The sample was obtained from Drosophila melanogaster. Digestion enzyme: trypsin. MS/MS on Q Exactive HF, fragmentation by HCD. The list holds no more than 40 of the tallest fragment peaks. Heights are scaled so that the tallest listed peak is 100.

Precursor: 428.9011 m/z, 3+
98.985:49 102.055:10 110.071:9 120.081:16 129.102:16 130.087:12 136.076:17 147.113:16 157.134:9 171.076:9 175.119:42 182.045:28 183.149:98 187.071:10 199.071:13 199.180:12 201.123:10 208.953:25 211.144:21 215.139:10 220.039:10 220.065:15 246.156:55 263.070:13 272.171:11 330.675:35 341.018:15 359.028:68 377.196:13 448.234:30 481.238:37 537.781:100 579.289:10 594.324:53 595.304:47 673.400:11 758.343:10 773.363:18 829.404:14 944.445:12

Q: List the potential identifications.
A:
1. PILSVDREEAR, almost certain, 99%

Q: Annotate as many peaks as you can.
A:
mz,ion
175.12,y1 +R
246.16,y2 +A
330.68,y5++ +REE
481.24,y8++ +SVD
537.78,y9++ +L
594.32,y10++ +I
211.14,b2 +PI
758.34,y6-NH3
944.45,y8-NH3
183.15,a2
201.12,internal LS
102.06,imm. E